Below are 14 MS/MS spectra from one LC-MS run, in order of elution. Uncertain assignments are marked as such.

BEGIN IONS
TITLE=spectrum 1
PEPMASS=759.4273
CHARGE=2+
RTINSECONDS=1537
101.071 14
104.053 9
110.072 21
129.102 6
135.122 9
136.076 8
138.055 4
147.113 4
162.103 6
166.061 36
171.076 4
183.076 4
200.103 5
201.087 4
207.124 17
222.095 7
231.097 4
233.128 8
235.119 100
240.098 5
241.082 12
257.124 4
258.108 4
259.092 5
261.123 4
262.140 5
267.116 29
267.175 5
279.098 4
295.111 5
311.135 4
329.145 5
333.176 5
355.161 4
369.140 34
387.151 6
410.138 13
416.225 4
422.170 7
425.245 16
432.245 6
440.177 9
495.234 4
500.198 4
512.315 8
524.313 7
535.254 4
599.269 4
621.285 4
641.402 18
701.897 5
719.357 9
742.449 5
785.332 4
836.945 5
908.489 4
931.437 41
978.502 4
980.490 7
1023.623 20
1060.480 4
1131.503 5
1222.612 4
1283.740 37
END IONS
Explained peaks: imm(Q) (101.071), imm(H) (110.072), y1-H2O (135.122), imm(Y) (136.076), a2 (207.124), b2 (235.119), internal PEQ (355.161), b4 (495.234), y9(2+) (512.315), y5 (641.402), y12-H2O(2+) (701.897), y6 (742.449), y9 (1023.623), y11 (1283.740)
Peptide: PHPYPALTPEQK[+6.0201]K[+6.0201]
Match probability: 0.30

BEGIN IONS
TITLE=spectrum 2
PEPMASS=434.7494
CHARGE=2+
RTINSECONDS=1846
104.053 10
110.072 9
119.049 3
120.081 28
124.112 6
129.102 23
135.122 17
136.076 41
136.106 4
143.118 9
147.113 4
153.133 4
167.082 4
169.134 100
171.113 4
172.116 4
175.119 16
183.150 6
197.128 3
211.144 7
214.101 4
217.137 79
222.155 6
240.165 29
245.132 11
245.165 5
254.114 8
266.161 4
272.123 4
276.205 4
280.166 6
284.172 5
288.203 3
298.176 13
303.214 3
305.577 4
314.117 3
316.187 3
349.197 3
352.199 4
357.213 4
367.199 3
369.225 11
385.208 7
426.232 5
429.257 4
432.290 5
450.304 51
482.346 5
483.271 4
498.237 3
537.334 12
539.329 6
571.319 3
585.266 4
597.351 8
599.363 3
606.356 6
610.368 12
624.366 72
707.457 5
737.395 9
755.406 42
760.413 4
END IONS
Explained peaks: imm(M) (104.053), y1-H2O (135.122), y1-NH3 (136.106), y1 (153.133), internal PL-CO (183.150), internal PL (211.144), a2 (217.137), y2-H2O (222.155), y2 (240.165), b2 (245.132), internal SSP-H2O (254.114), internal SSP (272.123), internal SPL-H2O (280.166), internal SPL (298.176), internal SSPL (385.208), precursor-NH3(2+) (426.232), y4-H2O (432.290), y4 (450.304), b5-H2O (498.237), y5 (537.334), y6-H2O (606.356), y6 (624.366), y7-H2O (737.395), y7 (755.406)
Peptide: IMSSPLSK[+6.0201]
Match probability: 0.99

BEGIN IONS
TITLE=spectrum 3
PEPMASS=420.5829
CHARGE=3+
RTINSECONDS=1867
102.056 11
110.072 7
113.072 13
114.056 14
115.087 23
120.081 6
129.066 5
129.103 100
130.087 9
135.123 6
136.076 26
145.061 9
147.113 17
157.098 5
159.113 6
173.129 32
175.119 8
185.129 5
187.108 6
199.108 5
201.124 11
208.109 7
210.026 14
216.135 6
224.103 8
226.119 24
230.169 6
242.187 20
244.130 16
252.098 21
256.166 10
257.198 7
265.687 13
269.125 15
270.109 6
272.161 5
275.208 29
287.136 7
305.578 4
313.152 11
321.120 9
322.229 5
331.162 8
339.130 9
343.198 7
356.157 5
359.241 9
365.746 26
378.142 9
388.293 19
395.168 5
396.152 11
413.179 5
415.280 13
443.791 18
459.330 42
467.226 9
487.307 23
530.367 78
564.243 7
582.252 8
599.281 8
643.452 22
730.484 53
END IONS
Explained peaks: a1 (102.056), y1-H2O (129.103), y1-NH3 (130.087), internal SG (145.061), y1 (147.113), internal GV (157.098), internal VS-CO (159.113), internal SL-CO (173.129), internal LA (185.129), internal VS (187.108), internal SL (201.124), internal SGV-H2O (226.119), y4(2+) (230.169), internal LK (242.187), internal SGV (244.130), internal LAA (256.166), y2-H2O (257.198), y5(2+) (265.687), b2-H2O (269.125), b2-NH3 (270.109), internal SLA (272.161), y2 (275.208), b2 (287.136), y6(2+) (322.229), internal SGVS (331.162), internal SLAA (343.198), b3-H2O (356.157), y7(2+) (365.746), y3 (388.293), b4-H2O (413.179), y8(2+) (415.280), y9(2+) (443.791), y4 (459.330), y10(2+) (487.307), y5 (530.367), b6-H2O (599.281), y6 (643.452), y7 (730.484)
Peptide: ER[+0.9840]SGVSLAALKK
Match probability: 0.90

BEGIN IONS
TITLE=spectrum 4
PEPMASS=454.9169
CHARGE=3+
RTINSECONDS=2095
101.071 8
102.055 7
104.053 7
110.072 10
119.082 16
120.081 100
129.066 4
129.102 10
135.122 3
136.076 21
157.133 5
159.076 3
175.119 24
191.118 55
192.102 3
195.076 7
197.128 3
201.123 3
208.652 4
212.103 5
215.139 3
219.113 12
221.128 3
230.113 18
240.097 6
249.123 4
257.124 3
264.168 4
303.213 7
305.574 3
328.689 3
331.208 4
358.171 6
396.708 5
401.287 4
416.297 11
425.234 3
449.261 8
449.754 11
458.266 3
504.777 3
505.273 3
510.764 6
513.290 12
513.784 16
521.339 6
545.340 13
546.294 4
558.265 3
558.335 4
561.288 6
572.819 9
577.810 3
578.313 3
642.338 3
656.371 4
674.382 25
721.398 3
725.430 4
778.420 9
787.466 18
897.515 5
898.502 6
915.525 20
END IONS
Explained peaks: imm(Q) (101.071), imm(E) (102.055), imm(F) (120.081), y1 (175.119), a2 (191.118), y3(2+) (208.652), internal TQ-H2O (212.103), b2 (219.113), internal FT-CO (221.128), internal TQ (230.113), internal FT (249.123), internal QQ (257.124), y4-H2O(2+) (264.168), y2 (303.213), y5-H2O(2+) (328.689), internal TQQ (358.171), y3 (416.297), y7-H2O(2+) (449.261), y7-NH3(2+) (449.754), y7(2+) (458.266), y8-H2O(2+) (513.290), y8-NH3(2+) (513.784), y4 (545.340), b5-H2O (558.265), y9(2+) (572.819), y5-H2O (656.371), y5 (674.382), y6 (787.466), y7-H2O (897.515), y7-NH3 (898.502), y7 (915.525)
Peptide: AFTQQIEELKR
Match probability: 0.99

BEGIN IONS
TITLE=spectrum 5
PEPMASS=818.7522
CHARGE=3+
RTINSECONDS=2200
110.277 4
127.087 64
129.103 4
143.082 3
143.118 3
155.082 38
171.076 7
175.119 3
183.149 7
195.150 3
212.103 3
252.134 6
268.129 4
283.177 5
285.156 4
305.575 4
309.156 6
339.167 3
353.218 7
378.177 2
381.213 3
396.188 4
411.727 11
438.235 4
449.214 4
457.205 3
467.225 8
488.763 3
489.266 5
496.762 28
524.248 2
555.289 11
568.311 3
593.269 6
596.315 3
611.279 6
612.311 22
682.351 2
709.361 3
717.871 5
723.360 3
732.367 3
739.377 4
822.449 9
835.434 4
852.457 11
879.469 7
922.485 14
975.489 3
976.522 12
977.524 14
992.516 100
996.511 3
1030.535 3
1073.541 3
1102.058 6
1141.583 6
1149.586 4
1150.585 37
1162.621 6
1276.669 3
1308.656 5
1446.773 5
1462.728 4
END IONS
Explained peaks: a2 (127.087), internal P[+15.9949]G-CO (143.082), b2 (155.082), internal P[+15.9949]G (171.076), y1 (175.119), b3 (252.134), internal P[+15.9949]GP (268.129), internal PGK (283.177), internal GLN (285.156), b4 (309.156), internal PPGS (339.167), b5-H2O (378.177), internal LP[+15.9949]GP (381.213), b5 (396.188), y8(2+) (411.727), internal P[+15.9949]GPIG (438.235), b6-H2O (449.214), internal PGSAGS (457.205), b6 (467.225), y10(2+) (496.762), b7 (524.248), y5 (555.289), internal PGKDGL (568.311), b8-H2O (593.269), b8 (611.279), y6 (612.311), b17-NH3(2+) (723.360), y8 (822.449), y9 (879.469), y19(2+) (922.485), y10-NH3 (975.489), y10 (992.516), y23(2+) (1073.541), y24(2+) (1102.058), y25-H2O(2+) (1141.583), y25(2+) (1150.585), y12 (1162.621), y13 (1276.669), y15 (1446.773), b17 (1462.728)
Peptide: GPPGSAGSPGKDGLNGLP[+15.9949]GPIGP[+15.9949]P[+15.9949]GPR
Match probability: 0.35
Lower-ranked matches: GPPGSAGSPGKDGLNGLP[+15.9949]GPIGPP[+15.9949]GP[+15.9949]R [0.35]
Localization is not certain.

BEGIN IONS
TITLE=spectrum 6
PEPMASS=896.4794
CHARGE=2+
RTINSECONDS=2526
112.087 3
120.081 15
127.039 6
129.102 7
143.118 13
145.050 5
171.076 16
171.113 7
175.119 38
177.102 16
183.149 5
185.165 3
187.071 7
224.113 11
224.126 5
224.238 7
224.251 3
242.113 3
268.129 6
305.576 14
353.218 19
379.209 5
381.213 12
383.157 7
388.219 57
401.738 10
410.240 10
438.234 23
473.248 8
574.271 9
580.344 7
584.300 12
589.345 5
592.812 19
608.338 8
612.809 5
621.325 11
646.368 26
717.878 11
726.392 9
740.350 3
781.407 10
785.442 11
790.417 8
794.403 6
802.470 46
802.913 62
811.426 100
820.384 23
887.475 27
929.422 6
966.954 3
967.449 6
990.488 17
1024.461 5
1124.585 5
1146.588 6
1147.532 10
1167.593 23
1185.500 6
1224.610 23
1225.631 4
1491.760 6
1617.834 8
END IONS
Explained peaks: imm(R-NH3) (112.087), imm(F) (120.081), a2 (143.118), internal P[+15.9949]G (171.076), b2 (171.113), y1 (175.119), internal P[+15.9949]GP (268.129), y3 (379.209), internal LP[+15.9949]GP (381.213), internal PP[+15.9949]GD (383.157), a5 (410.240), b5 (438.234), a7 (580.344), y11-NH3(2+) (584.300), y5 (589.345), y11(2+) (592.812), b7 (608.338), y12-NH3(2+) (612.809), y12(2+) (621.325), y6 (646.368), y14-NH3(2+) (717.878), y14(2+) (726.392), y7-NH3 (785.442), y7 (802.470), y16-NH3(2+) (802.913), y16(2+) (811.426), precursor-H2O(2+) (887.475), b11 (990.488), b12 (1146.588), y11-NH3 (1167.593), y12-NH3 (1224.610), y15-NH3 (1491.760), b17 (1617.834)
Peptide: GLP[+15.9949]GPLGPP[+15.9949]GDRGPIGFR
Match probability: 0.70

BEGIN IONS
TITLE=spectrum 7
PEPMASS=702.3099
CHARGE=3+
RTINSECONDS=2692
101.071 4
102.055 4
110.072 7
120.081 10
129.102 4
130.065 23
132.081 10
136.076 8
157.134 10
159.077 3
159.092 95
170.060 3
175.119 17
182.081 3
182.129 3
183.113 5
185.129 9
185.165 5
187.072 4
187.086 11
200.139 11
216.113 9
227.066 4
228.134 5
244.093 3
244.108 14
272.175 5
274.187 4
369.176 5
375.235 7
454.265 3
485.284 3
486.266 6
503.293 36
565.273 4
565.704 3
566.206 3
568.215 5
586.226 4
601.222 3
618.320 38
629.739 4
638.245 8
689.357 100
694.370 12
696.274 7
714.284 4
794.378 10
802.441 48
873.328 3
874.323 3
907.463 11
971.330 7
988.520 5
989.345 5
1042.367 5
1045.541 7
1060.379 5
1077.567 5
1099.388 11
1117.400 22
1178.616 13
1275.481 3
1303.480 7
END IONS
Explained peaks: imm(Q) (101.071), a1 (102.055), imm(H) (110.072), imm(F) (120.081), internal LA-CO (157.134), internal DA-CO (159.077), imm(W) (159.092), y1 (175.119), internal LA (185.129), internal DA (187.072), internal GW-CO (216.113), b2-H2O (227.066), internal DQ (244.093), internal GW (244.108), y2 (274.187), y3 (375.235), y4-H2O (485.284), y4-NH3 (486.266), y4 (503.293), b5-H2O (568.215), b5 (586.226), y5 (618.320), y6 (689.357), b6-H2O (696.274), b6 (714.284), y7 (802.441), b8-H2O (971.330), y8 (988.520), b8 (989.345), b9-H2O (1042.367), y9 (1045.541), b9 (1060.379), b10-H2O (1099.388), b10 (1117.400), a11 (1275.481), b11 (1303.480)
Peptide: EDGFHQC[+57.0215]DAGWLADQTVR
Match probability: 0.99

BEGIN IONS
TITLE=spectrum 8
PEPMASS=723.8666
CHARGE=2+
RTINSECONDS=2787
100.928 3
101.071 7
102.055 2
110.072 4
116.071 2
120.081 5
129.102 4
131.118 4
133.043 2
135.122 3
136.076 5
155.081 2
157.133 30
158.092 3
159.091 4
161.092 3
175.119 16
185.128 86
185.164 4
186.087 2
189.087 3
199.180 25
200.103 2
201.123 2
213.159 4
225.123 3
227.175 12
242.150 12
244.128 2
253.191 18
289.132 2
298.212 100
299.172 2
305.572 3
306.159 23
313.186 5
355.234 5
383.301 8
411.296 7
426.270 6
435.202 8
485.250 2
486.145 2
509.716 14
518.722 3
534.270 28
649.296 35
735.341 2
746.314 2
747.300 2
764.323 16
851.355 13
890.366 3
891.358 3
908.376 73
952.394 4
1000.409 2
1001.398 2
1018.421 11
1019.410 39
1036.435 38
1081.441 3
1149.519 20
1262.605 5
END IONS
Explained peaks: imm(Q) (101.071), imm(E) (102.055), a2 (157.133), y1-NH3 (158.092), y1 (175.119), b2 (185.128), internal QG (186.087), internal LL-CO (199.180), internal LL (227.175), internal IQ (242.150), y2-NH3 (289.132), b3 (298.212), internal IQG (299.172), y2 (306.159), internal LIQ (355.234), a4 (383.301), b4 (411.296), y3 (435.202), y9-H2O(2+) (509.716), y9(2+) (518.722), y4 (534.270), y5 (649.296), y6-H2O (746.314), y6-NH3 (747.300), y6 (764.323), y7 (851.355), y8-H2O (890.366), y8-NH3 (891.358), y8 (908.376), y9-H2O (1018.421), y9-NH3 (1019.410), y9 (1036.435), y10 (1149.519), y11 (1262.605)
Peptide: ALLIQGSN[+0.9840]DVEMR
Match probability: 0.99

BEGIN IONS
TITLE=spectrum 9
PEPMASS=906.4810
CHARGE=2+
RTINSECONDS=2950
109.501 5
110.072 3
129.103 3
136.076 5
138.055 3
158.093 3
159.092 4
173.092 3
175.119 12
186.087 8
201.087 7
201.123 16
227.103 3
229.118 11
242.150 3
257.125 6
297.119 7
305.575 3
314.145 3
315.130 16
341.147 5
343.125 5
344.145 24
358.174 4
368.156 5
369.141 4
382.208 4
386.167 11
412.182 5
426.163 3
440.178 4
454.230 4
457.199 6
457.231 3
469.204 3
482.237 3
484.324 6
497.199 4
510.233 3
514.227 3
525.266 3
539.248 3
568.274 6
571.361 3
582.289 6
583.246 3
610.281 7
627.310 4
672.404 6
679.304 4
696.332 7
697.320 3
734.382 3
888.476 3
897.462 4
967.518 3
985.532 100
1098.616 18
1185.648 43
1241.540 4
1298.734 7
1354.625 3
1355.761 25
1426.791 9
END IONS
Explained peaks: y1-NH3 (158.093), a2 (173.092), y1 (175.119), internal NA (186.087), b2 (201.087), internal LS (201.123), internal AGL (242.150), internal NAA (257.125), b3-H2O (297.119), internal NAAG (314.145), b3 (315.130), a4 (358.174), b4-H2O (368.156), b4-NH3 (369.141), b4 (386.167), b5-NH3 (440.178), b5 (457.199), y4 (484.324), b6-NH3 (497.199), b6 (514.227), y5 (571.361), b7-NH3 (610.281), b7 (627.310), y6 (672.404), b8-H2O (696.332), b8-NH3 (697.320), y8 (888.476), y9-H2O (967.518), y9 (985.532), y10 (1098.616), y11 (1185.648), y12 (1298.734), y13 (1355.761), y14 (1426.791)
Peptide: AENAAGLSLPSETSPLVR
Match probability: 0.99

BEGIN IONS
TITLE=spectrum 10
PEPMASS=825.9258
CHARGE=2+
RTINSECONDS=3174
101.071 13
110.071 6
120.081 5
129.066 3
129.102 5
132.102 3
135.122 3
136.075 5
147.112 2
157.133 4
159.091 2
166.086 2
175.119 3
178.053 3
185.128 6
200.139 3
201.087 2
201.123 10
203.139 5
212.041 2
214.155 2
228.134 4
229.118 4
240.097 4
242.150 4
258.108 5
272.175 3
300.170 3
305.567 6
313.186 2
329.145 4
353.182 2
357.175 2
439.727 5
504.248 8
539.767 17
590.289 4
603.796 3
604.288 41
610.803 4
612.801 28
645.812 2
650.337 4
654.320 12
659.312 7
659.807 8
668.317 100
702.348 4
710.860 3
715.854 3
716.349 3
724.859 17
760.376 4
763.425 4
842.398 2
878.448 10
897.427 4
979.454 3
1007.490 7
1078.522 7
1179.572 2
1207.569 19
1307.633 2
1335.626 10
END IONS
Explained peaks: imm(Q) (101.071), imm(H) (110.071), y1 (132.102), y2-H2O (185.128), internal EA (201.087), a2 (201.123), y2 (203.139), internal LQ-CO (214.155), b2 (229.118), internal EQ-H2O (240.097), internal LQ (242.150), internal EQ (258.108), internal QLA (313.186), internal AEQ (329.145), b3 (357.175), b7(2+) (439.727), b8(2+) (504.248), b9(2+) (539.767), b10(2+) (604.288), b5 (650.337), b11-H2O(2+) (659.312), b11-NH3(2+) (659.807), b11(2+) (668.317), b12-H2O(2+) (715.854), b12-NH3(2+) (716.349), b12(2+) (724.859), b13(2+) (760.376), b6 (763.425), b7 (878.448), b8 (1007.490), b9 (1078.522), a10 (1179.572), b10 (1207.569), a11 (1307.633), b11 (1335.626)
Peptide: DLQHRLDEAEQLAL
Match probability: 0.50
Lower-ranked matches: DLQHRLDEAEQIAL [0.50]
These differ only by I and L, which have the same mass.

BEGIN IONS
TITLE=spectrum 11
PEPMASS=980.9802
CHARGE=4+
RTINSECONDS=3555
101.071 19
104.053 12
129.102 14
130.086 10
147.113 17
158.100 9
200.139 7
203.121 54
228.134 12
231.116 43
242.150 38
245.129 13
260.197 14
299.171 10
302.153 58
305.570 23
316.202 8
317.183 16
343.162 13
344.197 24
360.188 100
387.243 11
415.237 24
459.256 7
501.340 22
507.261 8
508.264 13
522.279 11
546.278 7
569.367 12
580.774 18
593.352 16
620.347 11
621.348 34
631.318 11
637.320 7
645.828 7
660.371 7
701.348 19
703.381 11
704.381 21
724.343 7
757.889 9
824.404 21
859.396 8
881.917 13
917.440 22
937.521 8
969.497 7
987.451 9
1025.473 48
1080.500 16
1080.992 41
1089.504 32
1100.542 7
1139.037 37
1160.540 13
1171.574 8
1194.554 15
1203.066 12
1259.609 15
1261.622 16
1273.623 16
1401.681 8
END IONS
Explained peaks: imm(Q) (101.071), imm(M) (104.053), y1-H2O (129.102), y1-NH3 (130.086), y1 (147.113), internal QV-CO (200.139), a2 (203.121), internal QV (228.134), b2 (231.116), internal LQ (242.150), y2 (260.197), b3 (302.153), internal NDL (343.162), a4 (387.243), b4 (415.237), y4 (501.340), b5 (546.278), b10(2+) (580.774), y10(2+) (631.318), b11(2+) (637.320), b12(2+) (701.348), y12(2+) (724.343), b13(2+) (757.889), y14(2+) (824.404), y15(2+) (881.917), y16(2+) (917.440), y18(2+) (1025.473), y19-H2O(2+) (1080.500), y19-NH3(2+) (1080.992), y19(2+) (1089.504), y20(2+) (1139.037), b10 (1160.540), y21-NH3(2+) (1194.554), y21(2+) (1203.066), y22(2+) (1259.609), y10 (1261.622), b11 (1273.623), b12 (1401.681)
Peptide: MVALMQEKNDLQLQVQSEADSLADAEERC[+57.0215]DQLIK at M+2
Match probability: 0.99

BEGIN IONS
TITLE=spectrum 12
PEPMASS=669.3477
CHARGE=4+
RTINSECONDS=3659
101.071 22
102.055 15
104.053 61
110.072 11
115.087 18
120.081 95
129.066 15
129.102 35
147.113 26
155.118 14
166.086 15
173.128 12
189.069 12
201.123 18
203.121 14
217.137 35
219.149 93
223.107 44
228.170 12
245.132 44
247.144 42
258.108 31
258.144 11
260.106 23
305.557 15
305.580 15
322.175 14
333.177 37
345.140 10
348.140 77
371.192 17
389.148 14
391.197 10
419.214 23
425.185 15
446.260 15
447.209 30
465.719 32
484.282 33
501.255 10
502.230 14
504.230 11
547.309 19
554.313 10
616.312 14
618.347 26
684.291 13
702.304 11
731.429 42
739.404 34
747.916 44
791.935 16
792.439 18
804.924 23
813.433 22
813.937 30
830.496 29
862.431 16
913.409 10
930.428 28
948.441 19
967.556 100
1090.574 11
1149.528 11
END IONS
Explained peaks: internal GA-CO (101.071), imm(E) (102.055), imm(M) (104.053), imm(H) (110.072), imm(F) (120.081), internal GA (129.066), y1-H2O (129.102), y1 (147.113), internal TV-CO (173.128), internal MG (189.069), internal TV (201.123), a2 (219.149), b2 (247.144), internal GAE (258.108), y2-H2O (258.144), internal MGA (260.106), y3 (333.177), internal GAEL (371.192), internal MGAE (389.148), internal FDK (391.197), y4 (446.260), b9-H2O(2+) (465.719), y9(2+) (484.282), y5 (547.309), y6 (618.347), y7 (731.429), y8 (830.496), b9-H2O (930.428), b9 (948.441), y9 (967.556)
Peptide: VFDKEGNGTVMGAELRHVLATLGEK at M+3
Match probability: 0.55
Lower-ranked matches: VFDKEGN[+0.9840]GTVMGAELRHVLATLGEK at M+2 [0.30]
Deamidation and a 13C precursor both add about 1 Da.

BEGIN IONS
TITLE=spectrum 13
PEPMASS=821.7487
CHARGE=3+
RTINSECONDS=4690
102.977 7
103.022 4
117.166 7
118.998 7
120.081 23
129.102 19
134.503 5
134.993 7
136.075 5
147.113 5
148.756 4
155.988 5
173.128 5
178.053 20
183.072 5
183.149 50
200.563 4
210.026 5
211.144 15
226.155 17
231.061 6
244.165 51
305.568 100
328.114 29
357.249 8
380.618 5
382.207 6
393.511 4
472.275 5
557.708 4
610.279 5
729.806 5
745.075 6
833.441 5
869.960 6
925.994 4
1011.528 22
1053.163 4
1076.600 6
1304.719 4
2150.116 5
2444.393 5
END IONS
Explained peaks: imm(F) (120.081), y1-H2O (129.102), imm(Y) (136.075), y1 (147.113), y2-H2O (226.155), b2 (231.061), y2 (244.165), b3 (328.114), y3 (357.249), internal PIGN (382.207), y4 (472.275), y16(2+) (925.994), y18(2+) (1011.528), y9 (1076.600), y11 (1304.719)
Peptide: DDPIGNLNTAFEVAEKYLDIPK at M+1
Match probability: 0.60
Lower-ranked matches: DDPIGN[+0.9840]LNTAFEVAEKYLDIPK [0.20]; DDPIGNLN[+0.9840]TAFEVAEKYLDIPK [0.10]
Deamidation and a 13C precursor both add about 1 Da.

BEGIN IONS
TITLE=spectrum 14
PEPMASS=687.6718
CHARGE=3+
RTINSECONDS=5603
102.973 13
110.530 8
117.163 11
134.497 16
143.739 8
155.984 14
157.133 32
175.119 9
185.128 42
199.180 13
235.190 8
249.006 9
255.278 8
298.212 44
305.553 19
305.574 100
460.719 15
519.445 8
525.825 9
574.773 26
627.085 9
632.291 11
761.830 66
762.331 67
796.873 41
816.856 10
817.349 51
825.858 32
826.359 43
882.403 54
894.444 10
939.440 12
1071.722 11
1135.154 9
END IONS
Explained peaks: a2 (157.133), y1 (175.119), b2 (185.128), b3 (298.212), y8(2+) (460.719), y10(2+) (574.773), y11(2+) (632.291), y14(2+) (761.830), y14(2+) 13C (762.331), y15-H2O(2+) (816.856), y15-NH3(2+) (817.349), y15(2+) (825.858), y15(2+) 13C (826.359), y16(2+) (882.403)
Peptide: ALLIQGSN[+0.9840]DVEMRAEGNSR
Match probability: 0.85

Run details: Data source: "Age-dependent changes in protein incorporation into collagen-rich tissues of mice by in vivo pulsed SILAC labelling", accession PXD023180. The sample was prepared from Mus musculus. Sample details: treatment: pulsed SILAC heavy lysine diet. enzyme=trypsin. For these spectra the fragmentation method was HCD.